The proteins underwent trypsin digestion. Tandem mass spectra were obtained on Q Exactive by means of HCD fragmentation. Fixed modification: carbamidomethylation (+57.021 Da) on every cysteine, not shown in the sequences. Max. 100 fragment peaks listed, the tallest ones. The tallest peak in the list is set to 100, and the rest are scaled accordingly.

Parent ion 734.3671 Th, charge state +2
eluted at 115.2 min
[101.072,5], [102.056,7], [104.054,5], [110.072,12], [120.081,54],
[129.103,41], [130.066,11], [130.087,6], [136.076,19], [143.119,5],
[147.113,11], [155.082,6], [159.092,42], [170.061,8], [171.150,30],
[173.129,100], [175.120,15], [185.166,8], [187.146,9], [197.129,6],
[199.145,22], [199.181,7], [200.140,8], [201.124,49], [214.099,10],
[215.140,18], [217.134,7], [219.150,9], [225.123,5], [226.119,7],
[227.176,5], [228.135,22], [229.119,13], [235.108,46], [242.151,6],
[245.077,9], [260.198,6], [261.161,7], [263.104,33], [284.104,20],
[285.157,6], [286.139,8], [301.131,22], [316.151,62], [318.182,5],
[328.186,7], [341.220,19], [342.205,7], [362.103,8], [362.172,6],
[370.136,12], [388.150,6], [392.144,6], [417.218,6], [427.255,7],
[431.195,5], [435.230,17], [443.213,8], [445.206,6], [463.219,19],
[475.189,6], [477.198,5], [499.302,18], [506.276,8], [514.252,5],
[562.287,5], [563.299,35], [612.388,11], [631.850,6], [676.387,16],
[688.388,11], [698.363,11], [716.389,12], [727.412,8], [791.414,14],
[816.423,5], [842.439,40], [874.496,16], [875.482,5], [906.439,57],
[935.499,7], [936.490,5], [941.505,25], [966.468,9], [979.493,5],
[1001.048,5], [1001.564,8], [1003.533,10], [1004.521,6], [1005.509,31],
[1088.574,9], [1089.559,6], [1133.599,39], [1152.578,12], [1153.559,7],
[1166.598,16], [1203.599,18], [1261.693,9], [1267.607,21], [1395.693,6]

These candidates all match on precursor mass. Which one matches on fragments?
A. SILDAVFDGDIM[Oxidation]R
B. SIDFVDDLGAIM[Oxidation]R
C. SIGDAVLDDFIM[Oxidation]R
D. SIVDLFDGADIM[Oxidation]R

B (SIDFVDDLGAIM[Oxidation]R). b and y ions that find a matching peak: 4 for A, 13 for B, 5 for C and 4 for D.

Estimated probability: 99%
Fragment assignments: 175.12 y1 | 506.28 y4 | 563.30 y5 | 676.39 y6 | 791.41 y7 | 906.44 y8 | 1005.51 y9 | 1152.58 y10 | 1267.61 y11 | 201.12 b2 | 316.15 b3 | 463.22 b4 | 562.29 b5 | 499.30 y5-CH4SO | 612.39 y6-CH4SO | 727.41 y7-CH4SO | 842.44 y8-CH4SO | 941.51 y9-CH4SO | 1088.57 y10-CH4SO | 1203.60 y11-CH4SO | 445.21 b4-H2O | 173.13 a2 | 242.15 int LGA | 286.14 int DLG | 362.17 int DFV | 443.21 int VDDL | 477.20 int DFVD | 104.05 imm(M) | 120.08 imm(F)